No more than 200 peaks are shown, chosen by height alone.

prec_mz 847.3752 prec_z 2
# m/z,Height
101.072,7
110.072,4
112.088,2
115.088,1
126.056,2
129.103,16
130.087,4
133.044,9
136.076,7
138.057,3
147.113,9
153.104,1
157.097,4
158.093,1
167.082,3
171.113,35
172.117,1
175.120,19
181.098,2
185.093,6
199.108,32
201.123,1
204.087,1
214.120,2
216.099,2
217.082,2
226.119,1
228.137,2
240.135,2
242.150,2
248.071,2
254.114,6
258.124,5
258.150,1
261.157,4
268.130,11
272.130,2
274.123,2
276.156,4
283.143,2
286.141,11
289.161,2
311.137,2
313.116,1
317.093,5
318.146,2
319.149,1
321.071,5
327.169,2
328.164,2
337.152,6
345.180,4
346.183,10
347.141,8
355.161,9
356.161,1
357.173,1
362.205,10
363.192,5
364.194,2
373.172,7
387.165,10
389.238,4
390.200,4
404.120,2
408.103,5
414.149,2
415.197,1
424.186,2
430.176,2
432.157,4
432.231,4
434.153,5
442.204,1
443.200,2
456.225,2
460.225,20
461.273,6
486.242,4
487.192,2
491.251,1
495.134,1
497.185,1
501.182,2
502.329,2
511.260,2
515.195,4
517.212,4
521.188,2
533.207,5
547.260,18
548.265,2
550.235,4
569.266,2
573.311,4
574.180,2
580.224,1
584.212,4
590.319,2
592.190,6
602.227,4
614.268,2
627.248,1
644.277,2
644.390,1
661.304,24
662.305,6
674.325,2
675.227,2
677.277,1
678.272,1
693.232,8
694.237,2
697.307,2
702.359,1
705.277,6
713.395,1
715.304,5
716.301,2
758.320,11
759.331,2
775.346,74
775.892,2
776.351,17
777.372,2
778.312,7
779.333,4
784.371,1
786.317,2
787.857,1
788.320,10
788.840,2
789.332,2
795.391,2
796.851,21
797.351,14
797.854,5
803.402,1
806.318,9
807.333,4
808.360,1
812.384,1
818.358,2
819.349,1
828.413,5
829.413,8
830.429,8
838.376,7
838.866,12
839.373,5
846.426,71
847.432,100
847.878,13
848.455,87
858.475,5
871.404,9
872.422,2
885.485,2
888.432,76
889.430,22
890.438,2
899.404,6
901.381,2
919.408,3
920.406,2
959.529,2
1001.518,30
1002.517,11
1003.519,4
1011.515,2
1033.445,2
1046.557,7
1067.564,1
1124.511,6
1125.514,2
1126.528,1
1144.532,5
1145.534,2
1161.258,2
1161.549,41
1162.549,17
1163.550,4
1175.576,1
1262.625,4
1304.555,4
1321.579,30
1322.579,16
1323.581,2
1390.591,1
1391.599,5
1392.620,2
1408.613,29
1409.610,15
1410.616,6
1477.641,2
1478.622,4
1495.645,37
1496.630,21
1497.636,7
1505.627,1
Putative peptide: TPSSC(cam)C(cam)IINNSNGNR
Assignment confidence: almost certain, 99%
PTMs: carbamidomethylation on C5 and carbamidomethylation on C6
Chemical formula: C64H108N24O26S2
Mass error: +3.0 ppm
Matched intensity: 57%
Bonds covered: 14 of 14
Protein match: Ketohexokinase (KHK, P50053)
Position in protein: 94-108
Protein's organism: Homo sapiens
Measured neutral mass: 1692.736 Da
Order not fixed by the main ion series: none
Ions assigned: immonium R-17 112.088, immonium C(cam) 133.044, PS-28 internal 157.097, y1-17 158.093, PS-18 internal 167.082, a2 171.113, a2 M+1 172.117, y1 175.120, b2-18 181.098, PS internal 185.093, b2 199.108, IN internal 228.137, SC(cam) internal 248.071, b3-18 268.130, C(cam)I internal 274.123, b3 286.141, y2 289.161, C(cam)C(cam) internal 321.071, a4 345.180, y3 346.183, b4-18 355.161, b4-18 M+1 356.161, b4 373.172, SC(cam)C(cam) internal 408.103, PSSC(cam) internal 432.157, C(cam)C(cam)I internal 434.153, y4-17 443.200, y4 460.225, SSC(cam)C(cam) internal 495.134, b5-18 515.195, SC(cam)C(cam)I internal 521.188, b5 533.207, y5 547.260, y5 M+1 548.265, PSSC(cam)C(cam) internal 592.190, y6-17 644.277, y6 661.304, y6 M+1 662.305, b6-18 675.227, b6 693.232, b6 M+1 694.237, y7-17 758.320, y7 775.346, y7 M+1 776.351, y14^2 796.851, y14^2 M+1 797.351, y14^2 M+2 797.854, b7 806.318, p-18^2 838.376, p-17^2 838.866, p-17^2 M+1 839.373, y8-17 871.404, y8 888.432, y8 M+1 889.430, y8 M+2 890.438, b8 919.408, b8 M+1 920.406, y9 1001.518, y9 M+1 1002.517, y9 M+2 1003.519, b9 1033.445, y10-17 1144.532, y10-17 M+1 1145.534, y10 1161.549, y10 M+1 1162.549, y10 M+2 1163.550, y11-17 1304.555, y11 1321.579, y11 M+1 1322.579, y11 M+2 1323.581, y12-18 1390.591, y12-17 1391.599, y12 1408.613, y12 M+1 1409.610, y12 M+2 1410.616, y13-18 1477.641, y13-17 1478.622, y13 1495.645

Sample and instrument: This sample is of Homo sapiens origin. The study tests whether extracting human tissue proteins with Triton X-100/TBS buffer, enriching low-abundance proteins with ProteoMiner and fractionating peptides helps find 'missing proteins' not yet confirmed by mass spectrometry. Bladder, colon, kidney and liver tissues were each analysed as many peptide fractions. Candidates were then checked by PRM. The spectra were recorded with HCD fragmentation.